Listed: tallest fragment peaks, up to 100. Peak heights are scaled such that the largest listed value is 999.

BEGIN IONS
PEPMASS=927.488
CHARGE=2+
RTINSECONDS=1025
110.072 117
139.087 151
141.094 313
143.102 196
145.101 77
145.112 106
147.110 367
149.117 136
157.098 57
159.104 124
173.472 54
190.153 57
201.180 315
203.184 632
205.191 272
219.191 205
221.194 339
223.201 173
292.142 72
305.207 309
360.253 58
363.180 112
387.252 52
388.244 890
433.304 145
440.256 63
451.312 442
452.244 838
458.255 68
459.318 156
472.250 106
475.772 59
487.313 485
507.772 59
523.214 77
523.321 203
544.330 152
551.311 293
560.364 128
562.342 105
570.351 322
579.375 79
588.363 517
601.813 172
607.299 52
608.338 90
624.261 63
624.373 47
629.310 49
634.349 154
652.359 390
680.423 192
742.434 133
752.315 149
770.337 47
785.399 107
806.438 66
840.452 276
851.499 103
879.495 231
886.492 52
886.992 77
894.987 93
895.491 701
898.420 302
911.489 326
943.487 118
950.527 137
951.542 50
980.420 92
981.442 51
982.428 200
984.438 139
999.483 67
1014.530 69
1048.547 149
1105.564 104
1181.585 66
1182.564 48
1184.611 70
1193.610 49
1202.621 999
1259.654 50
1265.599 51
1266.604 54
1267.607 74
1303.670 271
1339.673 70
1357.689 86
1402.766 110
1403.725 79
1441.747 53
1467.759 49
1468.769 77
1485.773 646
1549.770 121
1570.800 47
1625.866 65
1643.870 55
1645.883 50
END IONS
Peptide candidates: {"[+304.2054]-M[+15.9949]VTPGHAC[+57.0215]TQK[+304.2054]": "99%"}
Cleavages seen: 10 of 10; Cleavage: one end was not made by the enzyme
Interpreted peaks:
m/z 1202.621: y8
m/z 452.244: b1
m/z 895.491: prec-CH4SO²⁺
m/z 588.363: b3-CH4SO
m/z 487.313: b2-CH4SO
m/z 451.312: y1
m/z 652.359: b3
m/z 911.489: y5
m/z 551.311: b2
m/z 840.452: y4
m/z 1303.670: y9
m/z 879.495: b6-CH4SO
m/z 523.321: a2
m/z 680.423: y3
m/z 601.813: y8²⁺
m/z 634.349: b3-H2O
m/z 1048.547: y6
m/z 433.304: y1-H2O
m/z 950.527: b7-CH4SO
m/z 742.434: b5-CH4SO
m/z 943.487: b6
m/z 110.072: immonium H
m/z 472.250: b6²⁺
m/z 562.342: y2-NH3
m/z 1105.564: y7
m/z 579.375: y2
m/z 1339.673: b10-CH4SO
m/z 1184.611: y8-H2O
m/z 1014.530: b7
m/z 806.438: b5
m/z 507.772: b7²⁺
m/z 624.373: a3

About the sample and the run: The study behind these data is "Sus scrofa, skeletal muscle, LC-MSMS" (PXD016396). The sample comes from Sus scrofa domesticus. Experimental condition: run type: fraction series; strain: Duroc x Landrace x Large White crossbred; material: longissimus dorsi skeletal muscle; multiplexed diets: control (1.31% lysine), lysine deficiency (0.83% lysine), lysine rescue, pooled reference; fraction: 12. Protein digestion was performed with trypsin. MS/MS on Orbitrap Fusion, fragmentation by HCD.